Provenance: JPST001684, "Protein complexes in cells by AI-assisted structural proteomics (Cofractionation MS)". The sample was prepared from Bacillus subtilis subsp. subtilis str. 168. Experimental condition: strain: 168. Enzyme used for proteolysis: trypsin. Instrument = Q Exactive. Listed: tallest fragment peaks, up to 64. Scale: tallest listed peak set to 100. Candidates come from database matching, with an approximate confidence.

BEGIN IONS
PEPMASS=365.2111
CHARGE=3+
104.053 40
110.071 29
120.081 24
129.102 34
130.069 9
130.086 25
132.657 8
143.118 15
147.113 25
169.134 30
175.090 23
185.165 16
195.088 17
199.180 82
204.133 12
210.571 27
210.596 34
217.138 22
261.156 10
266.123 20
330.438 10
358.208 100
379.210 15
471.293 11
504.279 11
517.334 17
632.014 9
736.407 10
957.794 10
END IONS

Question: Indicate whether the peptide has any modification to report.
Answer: No reportable modification.

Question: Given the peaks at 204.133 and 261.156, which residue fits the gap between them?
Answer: Between the peaks lies a gap of 57.023, matching glycine (G), for which the residue mass is 57.021.

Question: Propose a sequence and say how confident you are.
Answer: LLMAGHLPGGK (confidence 99%)

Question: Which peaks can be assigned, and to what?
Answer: {"imm. M": 104.053, "imm. H": 110.071, "y1-H2O": 129.102, "y1-NH3": 130.086, "y1": 147.113, "GH internal": 195.088, "a2": 199.180, "y2": 204.133, "y3": 261.156, "AGH internal": 266.123, "y4": 358.208, "AGHL internal": 379.210, "y5": 471.293}

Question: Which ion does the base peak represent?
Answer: m/z 358.208 is due to y4, that is, the last 4 residues (PGGK), charge 1+.

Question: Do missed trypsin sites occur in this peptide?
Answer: Zero.